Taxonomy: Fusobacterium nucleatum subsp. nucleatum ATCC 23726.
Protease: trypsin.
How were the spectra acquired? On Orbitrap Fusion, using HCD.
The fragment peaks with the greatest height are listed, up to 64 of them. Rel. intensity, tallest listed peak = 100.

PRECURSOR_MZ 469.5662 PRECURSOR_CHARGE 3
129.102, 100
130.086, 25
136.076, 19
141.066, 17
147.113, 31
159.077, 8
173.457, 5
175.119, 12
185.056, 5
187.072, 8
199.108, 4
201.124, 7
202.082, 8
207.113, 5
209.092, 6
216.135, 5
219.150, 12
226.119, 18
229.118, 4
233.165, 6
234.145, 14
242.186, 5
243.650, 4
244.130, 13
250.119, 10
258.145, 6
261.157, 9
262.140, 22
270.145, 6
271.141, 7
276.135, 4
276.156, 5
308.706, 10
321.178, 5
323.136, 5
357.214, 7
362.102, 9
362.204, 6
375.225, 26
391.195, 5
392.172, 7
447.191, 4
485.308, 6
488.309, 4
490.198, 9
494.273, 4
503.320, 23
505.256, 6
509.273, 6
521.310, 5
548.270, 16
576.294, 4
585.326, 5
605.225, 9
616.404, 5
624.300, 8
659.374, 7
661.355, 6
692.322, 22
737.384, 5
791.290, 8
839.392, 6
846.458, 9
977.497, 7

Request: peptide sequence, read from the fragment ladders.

In neutral form, the 3+ precursor at m/z 469.5662 has a mass of 1405.677 Da.

y ladder, starting at 19.018 for water plus a proton, read from the C-terminus:
y1 147.113: +128.095 = K
y2 262.140: +115.027 = D
y3 375.225: +113.085 = L/I
y4 503.320: +128.095 = K
y5 616.404: +113.084 = L/I
y7 846.458: +230.054 = a gap consistent with D + D
y8 977.497: +131.039 = M
MH+ exceeds the last y ion by 429.19, corresponding to residues not identified by this step

Stepping through the b ions from the N-terminus, beginning from a proton (1.007):
b? 187.072: +186.065 = a gap consistent with W, or A + D, or E + G
b? 791.290: +604.218 = residues not identified by this step

Across the two ladders, b 187.072 to the complement of y 977.497: 243.12 = a gap consistent with D + K, or R + S

So far the sequence reads <186.065><243.12>M<230.054>LKLDK, with masses in place of the unread parts. Mass does not tell L from I, so L stands for either.

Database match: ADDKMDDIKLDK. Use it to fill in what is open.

Gap 186.065 -> AD (186.064)
Gap 243.12 -> DK (243.122)
Gap 230.054 -> DD (230.054)
Its calculated mass is 1405.676 Da, and the precursor gives 1405.677.

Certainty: 99%
Labelled peaks: 147.11: y_1, 262.14: y_2, 375.23: y_3, 503.32: y_4, 616.40: y_5, 308.71: y_5++, 846.46: y_7, 977.50: y_8, 187.07: b_2, 791.29: b_7, 129.10: y_1-H2O, 130.09: y_1-NH3, 244.13: y_2-H2O, 357.21: y_3-H2O, 485.31: y_4-H2O, 243.65: y_4-NH3++, 159.08: a_2, 362.10: int. MDD, 490.20: int. DDKM
Looks chimeric with: SNIDFTGGK, 2+, precursor 469.73. Ions: 202.08: b_2, 261.16: y_3, 362.20: y_4, 509.27: y_5, 624.30: y_6, 737.38: y_7